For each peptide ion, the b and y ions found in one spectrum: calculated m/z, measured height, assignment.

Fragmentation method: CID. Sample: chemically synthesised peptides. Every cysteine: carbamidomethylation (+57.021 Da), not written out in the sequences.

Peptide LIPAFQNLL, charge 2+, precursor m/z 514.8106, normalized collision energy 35
<peaks>
487.287=100 = y4
670.392=52 = b6
802.446=51 = y7
542.334=44 = b5
897.519=41 = b8
359.229=40 = y3
227.175=27 = b2
784.435=22 = b7
245.186=19 = y2
395.265=15 = b4
634.356=14 = y5
324.228=10 = b3
705.393=4 = y6
915.530=3 = y8
</peaks>

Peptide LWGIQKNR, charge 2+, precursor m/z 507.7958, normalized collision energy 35
<peaks>
715.421=100 = y6
451.254=52 = y7²⁺
358.214=45 = y6²⁺
545.315=35 = y4
300.171=24 = b2
357.192=17 = b3
175.119=13 = y1
417.257=11 = y3
289.162=9 = y2
658.399=9 = y5
470.276=7 = b4
840.473=6 = b7
726.430=4 = b6
273.161=3 = y4²⁺
598.335=3 = b5
901.500=2 = y7
329.703=1 = y5²⁺
</peaks>

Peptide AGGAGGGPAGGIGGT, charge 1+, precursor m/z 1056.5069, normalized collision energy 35
<peaks>
823.406=100 = b12
800.390=46 = y11
629.325=42 = y8
937.449=42 = b14
928.448=35 = y13
686.347=33 = y9
880.427=30 = b13
743.368=19 = y10
596.279=14 = b9
710.322=13 = b11
871.427=13 = y12
653.300=11 = b10
985.470=4 = y14
461.235=3 = y6
525.242=3 = b8
532.273=3 = y7
371.167=1 = b6
</peaks>

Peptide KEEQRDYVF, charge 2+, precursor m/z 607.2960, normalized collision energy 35
<peaks>
524.757=100 = b8²⁺
1085.490=19 = y8
786.374=16 = b6
475.222=12 = b7²⁺
956.447=12 = y7
827.405=10 = y6
515.246=7 = b4
393.691=5 = b6²⁺
949.437=5 = b7
1048.506=5 = b8
258.145=3 = b2
265.155=3 = y2
387.187=3 = b3
671.347=3 = b5
428.218=2 = y3
699.346=2 = y5
</peaks>

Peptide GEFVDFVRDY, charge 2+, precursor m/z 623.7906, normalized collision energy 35
<peaks>
814.373=100 = y6
453.209=62 = y3
530.759=57 = y8²⁺
950.473=51 = b8
794.372=42 = b7
699.346=35 = y5
552.278=32 = y4
913.441=32 = y7
334.140=30 = b3
433.208=25 = b4
695.304=23 = b6
297.108=19 = y2
1065.500=18 = b9
1060.510=16 = y8
548.235=15 = b5
533.254=10 = b9²⁺
475.740=5 = b8²⁺
595.280=4 = y9²⁺
187.071=3 = b2
182.081=2 = y1
407.690=1 = y6²⁺
</peaks>

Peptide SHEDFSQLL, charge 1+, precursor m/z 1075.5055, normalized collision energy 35
<peaks>
944.411=100 = b8
831.327=28 = b7
616.236=15 = b5
703.268=11 = b6
469.168=5 = b4
607.345=3 = y5
354.141=1 = b3
851.415=1 = y7
</peaks>

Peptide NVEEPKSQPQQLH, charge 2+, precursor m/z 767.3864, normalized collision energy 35
<peaks>
1062.569=100 = y9
622.331=66 = y5
750.389=58 = y6
660.831=42 = y11²⁺
1378.696=36 = b12
912.442=32 = b8
531.788=20 = y9²⁺
710.365=20 = y12²⁺
837.421=19 = y7
343.161=15 = b3
1320.654=13 = y11
472.204=12 = b4
1265.612=12 = b11
633.310=11 = b11²⁺
689.852=11 = b12²⁺
1137.553=9 = b10
1191.612=9 = y10
269.161=7 = y2
596.309=6 = y10²⁺
697.352=6 = b6
569.257=4 = b5
784.384=4 = b7
965.516=4 = y8
397.219=3 = y3
1009.495=3 = b9
483.262=2 = y8²⁺
456.725=1 = b8²⁺
</peaks>

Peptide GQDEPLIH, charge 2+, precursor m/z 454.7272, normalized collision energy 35
<peaks>
723.367=100 = y6
479.298=44 = y4
186.087=32 = b2
430.157=18 = b4
608.340=18 = y5
301.114=13 = b3
426.217=7 = y7²⁺
156.077=4 = y1
753.378=4 = b7
269.161=2 = y2
382.245=2 = y3
</peaks>

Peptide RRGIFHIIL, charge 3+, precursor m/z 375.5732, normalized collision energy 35
<peaks>
440.767=100 = b7²⁺
497.309=69 = b8²⁺
384.225=30 = b6²⁺
245.186=19 = y2
358.270=8 = y3
132.102=6 = y1
483.315=2 = b4
</peaks>

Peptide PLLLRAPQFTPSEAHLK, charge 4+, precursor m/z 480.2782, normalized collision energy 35
<peaks>
569.990=100 = y15³⁺
391.214=85 = y7²⁺
781.420=74 = y7
518.819=54 = b9²⁺
445.285=37 = b8²⁺
569.343=28 = b10²⁺
597.336=21 = y5
211.144=20 = b2
607.684=16 = y16³⁺
468.293=15 = y4
441.738=14 = y8²⁺
684.367=14 = y6
532.295=12 = y14³⁺
397.256=9 = y3
553.639=9 = b15³⁺
234.650=7 = y4²⁺
324.228=7 = b3
591.333=6 = b16³⁺
442.566=5 = y12³⁺
725.906=5 = b13²⁺
260.197=4 = y2
661.385=4 = b12²⁺
664.450=4 = b6
199.132=3 = y3²⁺
297.210=3 = b5²⁺
593.413=3 = b5
627.828=3 = y11²⁺
882.468=3 = y8
889.562=3 = b8
332.729=2 = b6²⁺
381.255=2 = b7²⁺
437.312=2 = b4
579.301=2 = y10²⁺
617.869=2 = b11²⁺
741.397=2 = y13²⁺
761.503=2 = b7
797.939=2 = y14²⁺
1029.536=2 = y9
147.113=1 = y1
418.887=1 = y11³⁺
</peaks>